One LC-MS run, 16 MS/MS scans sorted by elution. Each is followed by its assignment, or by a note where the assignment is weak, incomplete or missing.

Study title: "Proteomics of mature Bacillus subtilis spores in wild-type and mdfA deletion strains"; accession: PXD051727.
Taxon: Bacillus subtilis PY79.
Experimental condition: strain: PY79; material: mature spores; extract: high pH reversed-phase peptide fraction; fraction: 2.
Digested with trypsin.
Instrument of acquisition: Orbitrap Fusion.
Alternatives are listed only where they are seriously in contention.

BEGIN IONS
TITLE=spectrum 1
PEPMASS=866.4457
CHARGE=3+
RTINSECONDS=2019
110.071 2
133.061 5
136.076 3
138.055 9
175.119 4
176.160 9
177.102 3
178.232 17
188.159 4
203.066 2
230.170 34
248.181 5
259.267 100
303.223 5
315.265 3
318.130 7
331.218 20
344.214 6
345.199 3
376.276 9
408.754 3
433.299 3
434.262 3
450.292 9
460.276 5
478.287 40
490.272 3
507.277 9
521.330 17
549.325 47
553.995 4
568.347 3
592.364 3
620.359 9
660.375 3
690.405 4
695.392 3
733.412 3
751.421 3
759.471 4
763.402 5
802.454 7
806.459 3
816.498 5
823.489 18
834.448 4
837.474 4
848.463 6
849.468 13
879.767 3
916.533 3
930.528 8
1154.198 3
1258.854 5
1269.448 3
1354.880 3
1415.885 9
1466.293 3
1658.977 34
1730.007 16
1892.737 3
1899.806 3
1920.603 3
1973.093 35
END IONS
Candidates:
1) [TMT6plex]-NK[TMT6plex]N[Deamidated]K[TMT6plex]IEENAEN[Deamidated]TTSSDN - 0.10
2) [TMT6plex]-NK[TMT6plex]N[Deamidated]K[TMT6plex]IEENAENTTSSDN selected as M+1 - 0.10
3) [TMT6plex]-NK[TMT6plex]N[Deamidated]K[TMT6plex]IEEN[Deamidated]AENTTSSDN - 0.05
4) [TMT6plex]-N[Deamidated]K[TMT6plex]NK[TMT6plex]IEENAEN[Deamidated]TTSSDN - 0.05
Neutral mass: 2596.315 Da
What each peak is (first sequence): 133.061: y1; 230.170: intact tag; 344.214: b1; 408.754: b3^2+; 816.498: b3; 1415.885: b6; 1658.977: b8; 1730.007: b9

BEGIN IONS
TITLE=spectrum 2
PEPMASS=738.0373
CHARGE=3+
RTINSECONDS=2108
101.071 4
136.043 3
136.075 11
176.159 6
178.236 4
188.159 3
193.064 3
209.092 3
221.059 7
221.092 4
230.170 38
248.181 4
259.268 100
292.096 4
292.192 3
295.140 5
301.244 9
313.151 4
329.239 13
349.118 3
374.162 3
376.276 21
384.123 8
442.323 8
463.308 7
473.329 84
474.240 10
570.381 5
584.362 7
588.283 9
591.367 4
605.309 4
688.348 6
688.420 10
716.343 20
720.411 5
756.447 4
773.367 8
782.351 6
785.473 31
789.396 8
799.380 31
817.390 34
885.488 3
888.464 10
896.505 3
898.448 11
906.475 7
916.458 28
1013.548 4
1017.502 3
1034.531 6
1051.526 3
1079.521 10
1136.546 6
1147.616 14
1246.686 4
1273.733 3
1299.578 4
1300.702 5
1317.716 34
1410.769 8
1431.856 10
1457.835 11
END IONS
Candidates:
1) [TMT6plex]-EDNQTVYGM[Dioxidation]QPSQPK[TMT6plex] - 0.90
Chemical formula: C88[13C]8H152N22[15N]2O33S
Calculated mass: 2211.0883 Da
Neutral mass: 2211.090 Da
What each peak is: 101.071: immonium Q; 136.075: immonium Y; 193.064: int(GM[Dioxidation]-CO); 221.059: int(GM[Dioxidation]); 221.092: int(YG); 230.170: intact tag; 292.096: int(M[Dioxidation]Q); 295.140: int(QPS-H2O); 313.151: int(QPS); 349.118: int(GM[Dioxidation]Q); 376.276: y1; 384.123: int(YGM[Dioxidation]); 473.329: y2; 474.240: b2; 584.362: y3-NH3; 588.283: b3; 688.348: a4; 688.420: y4; 716.343: b4; 785.473: y5; 789.396: a5; 799.380: b5-H2O; 817.390: b5; 888.464: a6; 896.505: y6-NH3; 898.448: b6-H2O; 916.458: b6; 1051.526: a7; 1079.521: b7; 1136.546: b8; 1299.578: b9

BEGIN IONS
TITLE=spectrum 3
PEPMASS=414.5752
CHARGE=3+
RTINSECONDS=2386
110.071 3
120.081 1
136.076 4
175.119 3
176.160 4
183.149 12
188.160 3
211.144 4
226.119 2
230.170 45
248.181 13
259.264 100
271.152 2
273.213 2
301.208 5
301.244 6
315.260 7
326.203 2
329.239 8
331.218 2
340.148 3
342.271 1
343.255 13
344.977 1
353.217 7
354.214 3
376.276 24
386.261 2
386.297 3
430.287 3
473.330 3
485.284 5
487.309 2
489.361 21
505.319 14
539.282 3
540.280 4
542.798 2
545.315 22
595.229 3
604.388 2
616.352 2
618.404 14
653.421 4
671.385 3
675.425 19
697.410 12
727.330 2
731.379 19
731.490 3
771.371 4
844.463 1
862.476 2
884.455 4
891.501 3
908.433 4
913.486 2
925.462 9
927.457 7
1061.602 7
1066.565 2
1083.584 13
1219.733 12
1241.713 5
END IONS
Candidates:
1) [TMT6plex]-VTDADIK[TMT6plex] plus a sodium ion in place of a proton (+21.982 Da), site not determined - 0.90
Neutral mass: 1240.704 Da
What each peak is: 230.170: intact tag; 301.244: a1; 329.239: b1; 376.276: y1; 430.287: b2; 489.361: y2; 545.315: b3; 616.352: b4; 697.410: y4; 913.486: y6; 1241.713: precursor

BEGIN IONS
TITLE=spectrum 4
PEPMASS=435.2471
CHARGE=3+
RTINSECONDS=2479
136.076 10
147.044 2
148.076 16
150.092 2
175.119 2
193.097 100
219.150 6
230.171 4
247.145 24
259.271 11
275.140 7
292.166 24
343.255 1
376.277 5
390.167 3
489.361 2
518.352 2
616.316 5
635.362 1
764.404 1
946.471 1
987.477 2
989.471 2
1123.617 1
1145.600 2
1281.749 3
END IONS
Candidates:
1) [TMT6plex]-LYEEAAK[TMT6plex] with a sodium ion in place of a proton (+21.982 Da); the site is not settled - 0.40
Neutral mass: 1302.719 Da
What each peak is: 136.076: immonium Y; 230.171: intact tag; 343.255: b1; 376.277: y1; 518.352: y3; 635.362: b3

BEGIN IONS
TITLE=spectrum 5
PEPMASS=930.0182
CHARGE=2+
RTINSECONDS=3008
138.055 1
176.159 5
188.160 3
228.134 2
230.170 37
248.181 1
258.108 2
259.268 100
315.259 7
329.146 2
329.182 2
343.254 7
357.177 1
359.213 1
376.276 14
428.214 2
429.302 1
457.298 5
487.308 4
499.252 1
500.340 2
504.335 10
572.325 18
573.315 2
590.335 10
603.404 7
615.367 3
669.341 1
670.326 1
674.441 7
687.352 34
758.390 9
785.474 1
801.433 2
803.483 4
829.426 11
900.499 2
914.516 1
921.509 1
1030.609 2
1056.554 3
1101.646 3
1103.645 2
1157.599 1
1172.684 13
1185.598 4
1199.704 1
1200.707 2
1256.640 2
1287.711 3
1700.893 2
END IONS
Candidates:
1) [TMT6plex]-LNDN[Deamidated]AAVQEAVQK[TMT6plex] - 0.99
Chemical formula: C74[13C]8H137N19[15N]2O27
Calculated mass: 1858.0202 Da
Neutral mass: 1858.022 Da
What each peak is: 228.134: int(VQ); 230.170: intact tag; 258.108: int(QE); 315.259: a1; 329.146: int(QEA); 343.254: b1; 357.177: int(VQE); 376.276: y1; 428.214: int(AVQE); 429.302: a2; 457.298: b2; 487.308: y2-NH3; 504.335: y2; 572.325: b3; 603.404: y3; 669.341: b4-H2O; 670.326: b4-NH3; 674.441: y4; 687.352: b4; 758.390: b5; 785.474: y5-H2O; 801.433: a6; 803.483: y5; 829.426: b6; 914.516: y6-NH3; 921.509: precursor-NH3^2+; 1030.609: y7; 1056.554: b8; 1101.646: y8; 1157.599: a9; 1172.684: y9; 1185.598: b9; 1256.640: b10; 1287.711: y10

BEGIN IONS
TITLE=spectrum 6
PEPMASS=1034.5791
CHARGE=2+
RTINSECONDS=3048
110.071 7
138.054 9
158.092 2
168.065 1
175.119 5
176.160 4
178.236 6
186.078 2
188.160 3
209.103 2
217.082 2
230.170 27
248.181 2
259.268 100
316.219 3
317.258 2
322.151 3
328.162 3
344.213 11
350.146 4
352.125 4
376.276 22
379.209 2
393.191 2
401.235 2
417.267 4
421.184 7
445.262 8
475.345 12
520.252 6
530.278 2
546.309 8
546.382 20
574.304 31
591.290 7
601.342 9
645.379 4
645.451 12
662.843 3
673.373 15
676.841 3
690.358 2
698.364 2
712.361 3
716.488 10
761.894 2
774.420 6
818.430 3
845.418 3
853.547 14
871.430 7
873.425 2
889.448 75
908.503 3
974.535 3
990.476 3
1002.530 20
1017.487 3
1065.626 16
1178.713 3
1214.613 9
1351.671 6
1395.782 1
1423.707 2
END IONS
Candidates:
1) [TMT6plex]-NTEVTDIPDHAVAVK[TMT6plex] selected as M+1 - 0.99
Chemical formula: C85[13C]8H153N21[15N]2O29
Calculated mass: 2066.1414 Da
Neutral mass: 2067.144 Da (M+1 peak)
What each peak is: 110.071: immonium H; 209.103: int(HA); 217.082: int(TD); 230.170: intact tag; 316.219: a1; 344.213: b1; 350.146: int(PDH); 376.276: y1; 379.209: int(HAVA); 417.267: a2; 421.184: int(PDHA); 445.262: b2; 475.345: y2; 520.252: int(PDHAV); 546.309: a3; 546.382: y3; 574.304: b3; 591.290: int(PDHAVA); 645.379: a4; 645.451: y4; 673.373: b4; 716.488: y5; 774.420: b5; 853.547: y6; 871.430: b6-H2O; 889.448: b6; 974.535: a7; 1002.530: b7; 1065.626: y8; 1178.713: y9; 1214.613: b9; 1351.671: b10

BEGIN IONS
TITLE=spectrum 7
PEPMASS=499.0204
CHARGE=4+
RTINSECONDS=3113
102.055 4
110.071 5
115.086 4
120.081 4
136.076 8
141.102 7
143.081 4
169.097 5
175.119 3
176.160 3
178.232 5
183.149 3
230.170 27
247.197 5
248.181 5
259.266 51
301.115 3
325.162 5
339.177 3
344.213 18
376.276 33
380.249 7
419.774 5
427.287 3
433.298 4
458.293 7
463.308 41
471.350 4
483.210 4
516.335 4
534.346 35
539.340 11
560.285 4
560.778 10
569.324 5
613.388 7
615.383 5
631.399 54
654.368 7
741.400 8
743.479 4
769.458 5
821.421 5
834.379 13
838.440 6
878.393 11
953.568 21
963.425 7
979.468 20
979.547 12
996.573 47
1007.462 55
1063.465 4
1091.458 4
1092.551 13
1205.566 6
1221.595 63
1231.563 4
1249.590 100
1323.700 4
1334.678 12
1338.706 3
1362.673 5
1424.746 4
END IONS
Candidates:
1) [TMT6plex]-NPQTGEEIEIPASK[TMT6plex] + a sodium ion in place of a proton (+21.982 Da) (site open) - 0.90
Neutral mass: 1992.052 Da
What each peak is: 102.055: immonium E; 141.102: int(PA-CO); 169.097: int(PA); 230.170: intact tag; 344.213: b1; 376.276: y1; 463.308: y2; 516.335: y3-H2O; 534.346: y3; 569.324: b3; 613.388: y4-H2O; 631.399: y4; 979.468: a7; 1007.462: b7; 1221.595: a9; 1249.590: b9; 1323.700: y10; 1334.678: a10; 1362.673: b10; 1424.746: y11

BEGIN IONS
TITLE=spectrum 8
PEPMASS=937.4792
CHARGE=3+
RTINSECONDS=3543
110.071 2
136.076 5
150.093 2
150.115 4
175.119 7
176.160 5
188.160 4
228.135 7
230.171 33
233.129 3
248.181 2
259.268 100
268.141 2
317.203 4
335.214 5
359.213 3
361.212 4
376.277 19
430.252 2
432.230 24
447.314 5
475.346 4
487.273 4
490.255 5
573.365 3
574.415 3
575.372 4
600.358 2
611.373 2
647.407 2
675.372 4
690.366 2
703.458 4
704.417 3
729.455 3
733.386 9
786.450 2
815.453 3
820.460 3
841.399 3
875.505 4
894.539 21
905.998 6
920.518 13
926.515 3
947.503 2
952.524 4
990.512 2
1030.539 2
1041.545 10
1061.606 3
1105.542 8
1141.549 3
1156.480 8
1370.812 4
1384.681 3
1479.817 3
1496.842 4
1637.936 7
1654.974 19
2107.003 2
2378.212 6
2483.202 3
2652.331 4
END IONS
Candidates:
1) [TMT6plex]-SN[Deamidated]QGTC[Carbamidomethyl]YN[Deamidated]QRPIVSVGDEVVK[TMT6plex] - 0.95
Chemical formula: C114[13C]8H198N30[15N]2O41S
Calculated mass: 2809.4322 Da
Neutral mass: 2809.416 Da
What each peak is: 136.076: immonium Y; 230.171: intact tag; 317.203: b1; 376.277: y1; 432.230: b2; 475.346: y2; 574.415: y3; 703.458: y4; 875.505: y6; 1061.606: y8; 1156.480: b8; 1370.812: y11; 1637.936: y13-NH3; 1654.974: y13

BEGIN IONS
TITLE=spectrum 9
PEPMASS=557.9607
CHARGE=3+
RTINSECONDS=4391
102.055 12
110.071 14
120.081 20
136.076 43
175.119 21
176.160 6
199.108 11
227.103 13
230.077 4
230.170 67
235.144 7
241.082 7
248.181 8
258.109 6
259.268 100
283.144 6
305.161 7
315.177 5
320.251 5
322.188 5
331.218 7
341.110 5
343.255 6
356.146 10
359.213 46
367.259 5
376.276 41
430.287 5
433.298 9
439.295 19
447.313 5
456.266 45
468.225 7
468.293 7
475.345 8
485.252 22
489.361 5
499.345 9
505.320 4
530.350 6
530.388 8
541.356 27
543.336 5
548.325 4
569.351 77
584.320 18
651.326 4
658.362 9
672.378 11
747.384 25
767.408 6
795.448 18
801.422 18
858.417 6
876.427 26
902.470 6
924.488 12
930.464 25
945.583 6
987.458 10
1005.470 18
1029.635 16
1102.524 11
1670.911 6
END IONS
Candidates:
1) [TMT6plex]-EPLPEEYVYFR selected as M+1 - 0.99
Chemical formula: C77[13C]4H116N15[15N]O22
Calculated mass: 1669.8555 Da
Neutral mass: 1670.860 Da (M+1 peak)
What each peak is: 102.055: immonium E; 120.081: immonium F; 136.076: immonium Y; 175.119: y1; 199.108: int(PE-CO); 227.103: int(PE); 230.170: intact tag; 305.161: y2-NH3; 322.188: y2; 331.218: a1; 356.146: int(PEE); 359.213: b1; 456.266: b2; 468.225: y3-NH3; 485.252: y3; 541.356: a3; 569.351: b3; 584.320: y4; 747.384: y5; 795.448: b5; 858.417: y6-H2O; 876.427: y6; 924.488: b6; 987.458: y7-H2O; 1005.470: y7; 1102.524: y8

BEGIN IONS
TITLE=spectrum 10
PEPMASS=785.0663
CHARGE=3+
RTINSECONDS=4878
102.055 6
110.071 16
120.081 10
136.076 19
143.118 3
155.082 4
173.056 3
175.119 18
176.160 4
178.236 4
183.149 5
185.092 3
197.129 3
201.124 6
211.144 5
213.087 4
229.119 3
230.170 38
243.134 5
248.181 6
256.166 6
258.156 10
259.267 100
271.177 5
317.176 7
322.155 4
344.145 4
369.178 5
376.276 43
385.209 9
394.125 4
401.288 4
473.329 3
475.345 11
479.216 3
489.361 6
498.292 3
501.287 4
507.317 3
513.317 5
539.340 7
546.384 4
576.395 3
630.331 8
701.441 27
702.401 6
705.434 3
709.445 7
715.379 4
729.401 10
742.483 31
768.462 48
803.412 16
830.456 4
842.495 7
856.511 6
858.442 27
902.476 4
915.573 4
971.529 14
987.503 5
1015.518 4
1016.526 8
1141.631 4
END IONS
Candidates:
1) LDDPLVTTGGEDFHFYAVK[TMT6plex] - 0.90
Chemical formula: C106[13C]4H162N23[15N]O33
Calculated mass: 2352.1841 Da
Neutral mass: 2352.177 Da
What each peak is: 102.055: immonium E; 110.071: immonium H; 120.081: immonium F; 136.076: immonium Y; 201.124: a2; 229.119: b2; 230.170: intact tag; 344.145: b3; 376.276: y1; 475.345: y2; 546.384: y3; 709.445: y4; 856.511: y5

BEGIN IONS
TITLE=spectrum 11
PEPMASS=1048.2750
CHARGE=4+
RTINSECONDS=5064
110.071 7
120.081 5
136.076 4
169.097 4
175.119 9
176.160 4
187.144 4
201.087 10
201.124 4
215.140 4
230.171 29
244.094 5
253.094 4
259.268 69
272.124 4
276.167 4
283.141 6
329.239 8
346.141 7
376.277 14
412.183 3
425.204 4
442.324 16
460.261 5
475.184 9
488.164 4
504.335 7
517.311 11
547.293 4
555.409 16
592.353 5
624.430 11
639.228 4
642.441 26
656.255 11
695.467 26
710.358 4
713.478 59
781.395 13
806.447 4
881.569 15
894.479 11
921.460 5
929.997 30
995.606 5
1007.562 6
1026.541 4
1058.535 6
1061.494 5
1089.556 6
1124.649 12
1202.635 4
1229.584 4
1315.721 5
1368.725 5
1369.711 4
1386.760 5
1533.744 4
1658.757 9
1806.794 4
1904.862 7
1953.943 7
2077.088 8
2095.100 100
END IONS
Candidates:
1) [TMT6plex]-TESYAILTLENDAASVRFYDQAGNEIEDLQ[Deamidated]N[Deamidated]RVTL - 0.30
2) [TMT6plex]-TESYAILTLENDAASVRFYDQAGNEIEDLQN[Deamidated]RVTL selected as M+1 - 0.15
Deamidation and a 13C precursor both add about 1 Da.
Neutral mass: 4189.071 Da
What each peak is (first sequence): 120.081: immonium F; 136.076: immonium Y; 215.140: y2-H2O; 230.171: intact tag; 460.261: b2; 547.293: b3; 710.358: b4; 781.395: b5; 894.479: b6; 1007.562: b7; 1202.635: y10

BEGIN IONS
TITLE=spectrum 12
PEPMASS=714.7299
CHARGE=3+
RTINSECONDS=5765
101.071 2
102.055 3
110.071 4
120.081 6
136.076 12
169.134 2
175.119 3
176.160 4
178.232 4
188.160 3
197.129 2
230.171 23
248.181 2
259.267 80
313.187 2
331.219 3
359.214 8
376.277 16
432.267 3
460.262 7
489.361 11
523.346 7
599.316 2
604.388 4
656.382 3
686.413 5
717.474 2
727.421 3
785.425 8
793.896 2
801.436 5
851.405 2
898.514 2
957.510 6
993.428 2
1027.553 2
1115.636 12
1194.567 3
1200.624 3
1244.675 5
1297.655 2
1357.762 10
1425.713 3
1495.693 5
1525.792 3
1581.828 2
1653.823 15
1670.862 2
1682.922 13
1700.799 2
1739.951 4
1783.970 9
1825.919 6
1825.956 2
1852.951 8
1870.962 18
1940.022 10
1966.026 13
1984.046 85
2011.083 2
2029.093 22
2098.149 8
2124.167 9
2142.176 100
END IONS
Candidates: unidentified
Neutral mass: 2141.168 Da

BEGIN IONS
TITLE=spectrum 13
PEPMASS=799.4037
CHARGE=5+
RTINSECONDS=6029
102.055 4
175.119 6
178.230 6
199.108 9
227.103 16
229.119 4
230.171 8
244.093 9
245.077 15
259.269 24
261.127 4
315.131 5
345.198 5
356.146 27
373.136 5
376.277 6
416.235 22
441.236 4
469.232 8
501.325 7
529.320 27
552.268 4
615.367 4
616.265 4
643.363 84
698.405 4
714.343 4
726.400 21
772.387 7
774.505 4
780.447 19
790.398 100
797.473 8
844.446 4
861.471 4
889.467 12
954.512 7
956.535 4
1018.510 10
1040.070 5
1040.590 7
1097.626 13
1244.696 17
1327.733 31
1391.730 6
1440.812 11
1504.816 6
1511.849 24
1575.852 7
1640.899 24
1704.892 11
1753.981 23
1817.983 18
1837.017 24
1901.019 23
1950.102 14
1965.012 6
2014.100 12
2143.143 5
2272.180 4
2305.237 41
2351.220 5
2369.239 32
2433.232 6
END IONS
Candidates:
1) [TMT6plex]-DAINM[Oxidation]VEAGADEVPEEIM[Dioxidation]LEAIMFGHEEIK[TMT6plex]R - 0.70
2) [TMT6plex]-DAINM[Oxidation]VEAGADEVPEEIMLEAIM[Dioxidation]FGHEEIK[TMT6plex]R - 0.15
Positional isomers that this scan does not fully resolve.
Neutral mass: 3991.982 Da
What each peak is (first sequence): 102.055: immonium E; 175.119: y1; 230.171: intact tag; 244.093: int(GAD); 315.131: int(AGAD); 345.198: b1; 356.146: int(PEE); 373.136: int(GADE); 416.235: b2; 469.232: int(PEEI); 501.325: a3; 529.320: b3; 615.367: a4; 643.363: b4; 726.400: b5-CH4SO; 772.387: b5-H2O; 774.505: y4; 790.398: b5; 861.471: a6; 889.467: b6; 954.512: b7-CH4SO; 1018.510: b7; 1097.626: y7; 1244.696: y8; 1965.012: y14; 2433.232: y18

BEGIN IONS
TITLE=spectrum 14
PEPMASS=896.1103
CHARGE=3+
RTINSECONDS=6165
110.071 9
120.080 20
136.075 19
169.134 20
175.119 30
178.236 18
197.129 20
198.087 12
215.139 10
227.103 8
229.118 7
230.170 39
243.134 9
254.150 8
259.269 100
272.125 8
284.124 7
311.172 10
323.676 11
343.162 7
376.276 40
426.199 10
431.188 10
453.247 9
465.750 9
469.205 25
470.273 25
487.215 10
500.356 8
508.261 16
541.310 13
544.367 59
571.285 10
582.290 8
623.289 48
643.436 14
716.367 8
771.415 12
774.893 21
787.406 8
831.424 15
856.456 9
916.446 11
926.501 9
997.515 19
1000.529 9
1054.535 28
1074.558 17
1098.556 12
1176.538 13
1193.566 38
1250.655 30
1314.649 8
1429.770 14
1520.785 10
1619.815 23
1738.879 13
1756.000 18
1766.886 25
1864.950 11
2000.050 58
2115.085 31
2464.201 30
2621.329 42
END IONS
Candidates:
1) [TMT6plex]-YN[Deamidated]DIREGDILEAFVM[Oxidation]QEIER - 0.70
Neutral mass: 2685.309 Da
What each peak is: 120.080: immonium F; 136.075: immonium Y; 175.119: y1; 230.170: intact tag; 508.261: b2; 623.289: b3; 774.893: b11^2+; 856.456: y7-CH4SO; 1074.558: y9-CH4SO; 1176.538: b8-NH3; 1193.566: b8; 1429.770: y12-CH4SO; 1619.815: b12; 1738.879: a13; 1766.886: b13; 2000.050: y17-CH4SO; 2115.085: y18-CH4SO

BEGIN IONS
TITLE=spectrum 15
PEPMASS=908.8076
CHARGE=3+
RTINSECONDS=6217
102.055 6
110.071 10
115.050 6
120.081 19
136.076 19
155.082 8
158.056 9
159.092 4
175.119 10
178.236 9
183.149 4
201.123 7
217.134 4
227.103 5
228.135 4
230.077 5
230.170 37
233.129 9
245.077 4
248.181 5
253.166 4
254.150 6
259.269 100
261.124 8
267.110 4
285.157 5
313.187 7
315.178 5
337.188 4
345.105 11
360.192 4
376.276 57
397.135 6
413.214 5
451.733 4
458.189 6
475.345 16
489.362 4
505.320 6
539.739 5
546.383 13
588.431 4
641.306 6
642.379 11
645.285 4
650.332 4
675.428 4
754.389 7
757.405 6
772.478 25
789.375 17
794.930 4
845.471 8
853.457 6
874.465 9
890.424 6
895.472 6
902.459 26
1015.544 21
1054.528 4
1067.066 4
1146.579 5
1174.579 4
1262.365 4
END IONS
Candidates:
1) NDDIIISSGYTIGPFEVEDALVK[TMT6plex] - 0.70
Neutral mass: 2723.401 Da
What each peak is: 102.055: immonium E; 120.081: immonium F; 136.076: immonium Y; 230.077: b2; 230.170: intact tag; 345.105: b3; 376.276: y1; 458.189: b4; 475.345: y2; 588.431: y3

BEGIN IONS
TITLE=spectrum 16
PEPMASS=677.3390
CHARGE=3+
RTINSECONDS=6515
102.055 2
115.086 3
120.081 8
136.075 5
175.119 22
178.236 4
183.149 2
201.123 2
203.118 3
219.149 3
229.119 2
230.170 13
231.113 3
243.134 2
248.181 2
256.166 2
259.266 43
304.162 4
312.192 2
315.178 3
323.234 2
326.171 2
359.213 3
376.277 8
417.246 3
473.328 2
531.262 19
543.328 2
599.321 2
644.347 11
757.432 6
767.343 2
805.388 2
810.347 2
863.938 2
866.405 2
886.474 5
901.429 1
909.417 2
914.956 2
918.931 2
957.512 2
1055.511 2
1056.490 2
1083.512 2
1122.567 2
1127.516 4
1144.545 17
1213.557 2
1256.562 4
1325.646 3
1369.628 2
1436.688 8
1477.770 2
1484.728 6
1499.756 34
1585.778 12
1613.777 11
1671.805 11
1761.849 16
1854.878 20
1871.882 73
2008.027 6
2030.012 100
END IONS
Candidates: unassigned
Neutral mass: 2028.995 Da